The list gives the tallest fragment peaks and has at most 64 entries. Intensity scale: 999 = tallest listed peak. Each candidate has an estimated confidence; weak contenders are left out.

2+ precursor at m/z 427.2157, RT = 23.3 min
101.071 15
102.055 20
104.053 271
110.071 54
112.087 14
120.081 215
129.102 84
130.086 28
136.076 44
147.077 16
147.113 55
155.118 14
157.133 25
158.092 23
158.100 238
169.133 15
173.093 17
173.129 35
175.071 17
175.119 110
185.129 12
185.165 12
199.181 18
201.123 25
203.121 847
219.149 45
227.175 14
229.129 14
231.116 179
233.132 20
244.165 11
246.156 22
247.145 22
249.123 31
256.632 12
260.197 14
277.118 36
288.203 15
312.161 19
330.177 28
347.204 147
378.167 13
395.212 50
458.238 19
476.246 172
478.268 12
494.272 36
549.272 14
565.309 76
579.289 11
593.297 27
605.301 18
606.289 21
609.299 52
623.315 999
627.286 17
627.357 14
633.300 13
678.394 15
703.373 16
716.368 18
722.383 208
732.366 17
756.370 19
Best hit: MVFETAR (99%)
Mods: none
Precursor error: +0.6 ppm
Source protein: Arginine--tRNA ligase (argS, A0AA37BZF1)
Species: Streptomyces albidoflavus
Labelled peaks: {"immonium E": 102.055, "immonium M": 104.053, "immonium R-NH3": 112.087, "immonium F": 120.081, "y1-NH3": 158.092, "internal TA": 173.093, "y1": 175.119, "a2": 203.121, "internal VF-CO": 219.149, "y2-NH3": 229.129, "b2": 231.116, "y2": 246.156, "internal VF": 247.145, "internal FE-CO": 249.123, "internal FE": 277.118, "y5++": 312.161, "y3-NH3": 330.177, "y3": 347.204, "internal FET": 378.167, "y4-H2O": 458.238, "y4": 476.246, "y5-H2O": 605.301, "y5-NH3": 606.289, "y5": 623.315, "y6": 722.383}

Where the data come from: Digestion protease: trypsin. Mass spectrometer: Orbitrap Exploris 480. Fragmentation method: HCD.